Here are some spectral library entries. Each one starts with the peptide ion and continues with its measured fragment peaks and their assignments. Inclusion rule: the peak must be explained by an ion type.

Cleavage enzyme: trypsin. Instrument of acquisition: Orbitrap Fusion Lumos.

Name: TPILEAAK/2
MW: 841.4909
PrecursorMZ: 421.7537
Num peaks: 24
129.1026 412 y1-H2O+
130.0866 218 y1-NH3+
147.1132 384 y1+
171.1133 393 a2+
183.1497 619 internal PI-CO
199.1085 220 b2+
199.1813 92 internal IL-CO
211.1448 287 internal PI
218.1506 209 y2+
227.1761 103 internal IL
243.1347 96 internal LE
289.1881 345 y3+
312.1923 67 b3+
314.1725 167 internal LEA
324.2296 67 internal PIL
356.2202 69 internal ILE
371.2304 656 y7++
385.2090 123 internal LEAA
400.2206 99 y4-H2O+
418.2312 274 y4+
453.2712 95 internal PILE
531.3155 999 y5+
644.3991 730 y6+
741.4518 224 y7+
ID confidence: near certain

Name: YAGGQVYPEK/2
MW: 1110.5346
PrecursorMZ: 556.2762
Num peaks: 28
129.1024 81 y1-H2O+
130.0866 36 y1-NH3+
136.0760 999 Imm-Y
147.1132 118 y1+
186.0876 30 internal GQ
199.1077 24 internal PE-CO
207.1135 715 a2+
227.1032 86 internal PE
235.1084 250 b2+
243.1096 86 internal GGQ
258.1459 30 y2-H2O+
276.1566 41 y2+
292.1305 38 b3+
314.1463 24 internal AGGQ
342.1789 87 internal GGQV
355.1985 50 y3-H2O+
373.2095 679 y3+
518.2595 24 y4-H2O+
536.2736 270 y4+
548.2866 31 a6+
559.2540 23 b6-NH3+
576.2821 54 b6+
635.3420 89 y5+
746.3748 28 y6-NH3+
763.4066 27 y6+
820.4211 71 y7+
877.4435 484 y8+
948.4791 272 y9+
ID confidence: near certain